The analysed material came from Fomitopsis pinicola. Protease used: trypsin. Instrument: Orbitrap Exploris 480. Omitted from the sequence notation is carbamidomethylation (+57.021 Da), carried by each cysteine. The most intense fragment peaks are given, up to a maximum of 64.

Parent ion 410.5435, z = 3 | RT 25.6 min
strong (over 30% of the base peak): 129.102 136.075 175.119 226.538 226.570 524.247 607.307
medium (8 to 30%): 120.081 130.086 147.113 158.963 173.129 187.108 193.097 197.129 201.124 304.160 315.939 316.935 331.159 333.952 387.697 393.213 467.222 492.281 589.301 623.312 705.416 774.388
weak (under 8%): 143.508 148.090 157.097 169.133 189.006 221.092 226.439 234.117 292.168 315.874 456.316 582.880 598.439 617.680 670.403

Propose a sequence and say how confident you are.
KYTVDVGYER [very strong]

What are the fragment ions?
y4 (524.25); internal-VG-CO (129.10); immonium Y (136.08); y1 (175.12); b5 (607.31); y2 (304.16); y3 (467.22); internal-TV-CO (173.13); internal-GY-CO (193.10); b4 (492.28); b3 (393.21); b5-H2O (589.30); y5 (623.31); internal-TV (201.12); internal-VG (157.10); y3²⁺ (234.12); b2 (292.17); internal-GY (221.09)

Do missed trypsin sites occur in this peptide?
The peptide has 1, after K1.

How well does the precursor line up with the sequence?
Using the theoretical m/z of 410.5435, one obtains an error of -0.1 ppm.